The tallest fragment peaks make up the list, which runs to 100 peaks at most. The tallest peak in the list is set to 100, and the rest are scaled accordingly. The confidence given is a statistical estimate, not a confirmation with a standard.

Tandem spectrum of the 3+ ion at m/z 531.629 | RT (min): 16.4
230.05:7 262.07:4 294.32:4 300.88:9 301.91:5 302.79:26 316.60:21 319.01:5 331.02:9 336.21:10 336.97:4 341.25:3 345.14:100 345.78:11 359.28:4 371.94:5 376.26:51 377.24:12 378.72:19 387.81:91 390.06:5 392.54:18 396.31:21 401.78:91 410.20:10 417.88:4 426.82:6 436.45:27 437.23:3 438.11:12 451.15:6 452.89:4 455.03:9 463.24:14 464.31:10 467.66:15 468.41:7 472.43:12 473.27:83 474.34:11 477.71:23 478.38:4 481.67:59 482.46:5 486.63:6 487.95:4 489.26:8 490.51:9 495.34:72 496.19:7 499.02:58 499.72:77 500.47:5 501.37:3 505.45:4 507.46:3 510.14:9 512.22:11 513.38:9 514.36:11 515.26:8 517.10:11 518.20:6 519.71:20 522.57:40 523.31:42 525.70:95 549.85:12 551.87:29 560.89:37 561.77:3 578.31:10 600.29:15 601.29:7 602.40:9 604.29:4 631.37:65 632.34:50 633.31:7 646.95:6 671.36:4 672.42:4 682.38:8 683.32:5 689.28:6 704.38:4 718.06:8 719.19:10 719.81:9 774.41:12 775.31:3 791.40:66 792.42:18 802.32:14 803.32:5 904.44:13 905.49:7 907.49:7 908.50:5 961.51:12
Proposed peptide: [+229.1629]-AHGHGIC[+57.0215]TGPK[+229.1629] - 0.50; else [+229.1629]-AHGHGLC[+57.0215]TGPK[+229.1629] - 0.50
Assignments, taking the likeliest candidate: {"b5++": 345.14, "parent-H2O+++": 525.70, "b6++": 401.78, "y2": 473.27, "b3": 495.34, "y5": 791.40, "y4": 631.37, "b7++ or y7++": 481.67, "y1": 376.26, "b8-H2O++": 523.31, "b9++": 560.89, "b9-H2O++": 551.87, "y5++": 396.31, "y5 isotope": 792.42, "b10-H2O++": 600.29, "y6": 904.44, "y1 isotope": 377.24, "y5-NH3 or a6": 774.41, "y7": 961.51, "y8++": 549.85, "y2 isotope": 474.34, "b5-H2O++": 336.21, "a2": 410.20, "y9++": 578.31, "y6 isotope": 905.49, "b3 isotope": 496.19, "b5": 689.28, "y10++": 646.95, "y6++": 452.89, "b5-H2O": 671.36}

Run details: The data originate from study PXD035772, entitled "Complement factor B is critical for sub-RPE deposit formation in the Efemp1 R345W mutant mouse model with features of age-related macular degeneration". Sample origin: Mus musculus. Peptides were generated by digestion with trypsin. The peptide ions were fragmented by CID; the mass spectrometer was Orbitrap Fusion Lumos. Fragment tolerance: 0.5 m/z.